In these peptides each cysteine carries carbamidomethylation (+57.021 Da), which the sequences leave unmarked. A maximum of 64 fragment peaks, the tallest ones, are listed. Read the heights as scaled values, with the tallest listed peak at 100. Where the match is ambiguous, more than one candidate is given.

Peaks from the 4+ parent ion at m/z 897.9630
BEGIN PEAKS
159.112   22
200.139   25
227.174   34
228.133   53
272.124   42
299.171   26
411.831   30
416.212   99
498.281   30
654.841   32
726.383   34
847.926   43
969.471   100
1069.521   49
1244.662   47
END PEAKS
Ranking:
* GGLQVGDVILSLNGQSINESADLPHLVGNM[Oxidation]KPGDK, 60%
* anything else, 40%
Measured neutral mass: 3587.823 Da
Annotated peaks:
  200.14 a3
  227.17 IL internal
  228.13 b3
  272.12 VGD internal
  299.17 GLQ internal
  416.21 y4
  654.84 y12^2
  726.38 b8
  847.93 y16^2
  969.47 y18^2
  1069.52 y20^2
  1244.66 y12-64

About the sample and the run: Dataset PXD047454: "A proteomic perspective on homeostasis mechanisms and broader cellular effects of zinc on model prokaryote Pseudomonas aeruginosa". Source species: Pseudomonas aeruginosa PAO1. Recorded for this sample: material: cells; medium: M9 minimal medium; time: 16 h (mid-log phase). Protein digestion was performed with trypsin. Mass spectrometer: Q Exactive.